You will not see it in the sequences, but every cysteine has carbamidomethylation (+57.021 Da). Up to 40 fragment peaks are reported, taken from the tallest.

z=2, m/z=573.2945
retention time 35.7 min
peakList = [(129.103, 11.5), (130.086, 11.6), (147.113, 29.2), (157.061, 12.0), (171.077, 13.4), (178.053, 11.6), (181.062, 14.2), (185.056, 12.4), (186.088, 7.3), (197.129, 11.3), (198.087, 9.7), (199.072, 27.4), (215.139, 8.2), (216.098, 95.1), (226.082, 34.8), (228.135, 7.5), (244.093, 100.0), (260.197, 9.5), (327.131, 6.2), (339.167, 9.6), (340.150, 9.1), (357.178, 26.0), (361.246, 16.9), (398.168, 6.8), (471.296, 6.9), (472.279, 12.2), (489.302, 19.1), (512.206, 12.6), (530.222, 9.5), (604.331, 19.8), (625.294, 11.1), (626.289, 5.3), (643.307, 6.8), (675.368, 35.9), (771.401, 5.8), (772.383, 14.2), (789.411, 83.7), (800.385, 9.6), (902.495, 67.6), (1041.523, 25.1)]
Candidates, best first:
  NELNADQTIK (0.99)
Modified residues: none
Calculated mass: 1144.5724 Da
Intensity explained: 77%
Backbone bonds with an ion: 8 of 9
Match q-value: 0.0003
Precursor neutral mass: 1144.574 Da
Residues whose order the peaks leave open: N1-E2
Interpreted peaks: b2 244.093, a2 216.098, y7 789.411, y8 902.495, y6 675.368, b2-H2O 226.082, y1 147.113, b3 357.178, y5 604.331, y4 489.302, y3 361.246, y7-NH3 772.383, y4-NH3 472.279, y1-NH3 130.086, y1-H2O 129.103, internal TI-H2O 197.129, b3-H2O 339.167, y2 260.197, b3-NH3 340.150, internal TI 215.139, internal LN 228.135, internal NA 186.088, y4-H2O 471.296, y7-H2O 771.401

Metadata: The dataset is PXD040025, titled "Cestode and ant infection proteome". Species of origin: Temnothorax nylanderi. Protease used: trypsin. Instrument: Q Exactive HF, HCD.